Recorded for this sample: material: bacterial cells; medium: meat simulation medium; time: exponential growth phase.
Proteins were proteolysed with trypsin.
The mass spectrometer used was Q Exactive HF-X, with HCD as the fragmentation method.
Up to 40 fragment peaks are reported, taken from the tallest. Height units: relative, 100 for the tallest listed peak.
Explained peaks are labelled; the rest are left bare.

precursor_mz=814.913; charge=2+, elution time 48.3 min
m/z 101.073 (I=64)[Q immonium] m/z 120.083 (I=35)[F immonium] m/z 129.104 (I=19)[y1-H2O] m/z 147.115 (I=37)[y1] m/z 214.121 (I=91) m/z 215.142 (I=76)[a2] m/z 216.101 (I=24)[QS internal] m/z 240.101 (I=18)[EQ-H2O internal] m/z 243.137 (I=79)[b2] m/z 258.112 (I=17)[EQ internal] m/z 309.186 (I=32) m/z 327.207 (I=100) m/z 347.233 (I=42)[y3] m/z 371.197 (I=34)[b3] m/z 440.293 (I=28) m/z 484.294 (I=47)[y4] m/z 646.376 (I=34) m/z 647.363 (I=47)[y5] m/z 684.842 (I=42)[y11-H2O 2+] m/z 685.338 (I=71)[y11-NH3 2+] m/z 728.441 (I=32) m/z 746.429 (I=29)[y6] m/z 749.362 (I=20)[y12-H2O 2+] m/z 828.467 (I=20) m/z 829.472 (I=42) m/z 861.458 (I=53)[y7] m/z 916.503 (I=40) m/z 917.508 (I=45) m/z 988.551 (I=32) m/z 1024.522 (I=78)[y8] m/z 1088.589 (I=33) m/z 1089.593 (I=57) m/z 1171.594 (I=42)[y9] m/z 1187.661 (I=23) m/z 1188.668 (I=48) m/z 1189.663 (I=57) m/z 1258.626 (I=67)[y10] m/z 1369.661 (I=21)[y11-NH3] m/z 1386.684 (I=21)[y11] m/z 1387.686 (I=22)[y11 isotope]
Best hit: IEQSFYDVYHSLK
Reliability: 0.99
Mods: none
Formula: C76H109N17O23
Monoisotopic mass: 1627.7882 Da
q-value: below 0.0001
Measured neutral mass: 1627.811 Da
Order not shown by the fragments: I1-E2, S11-L12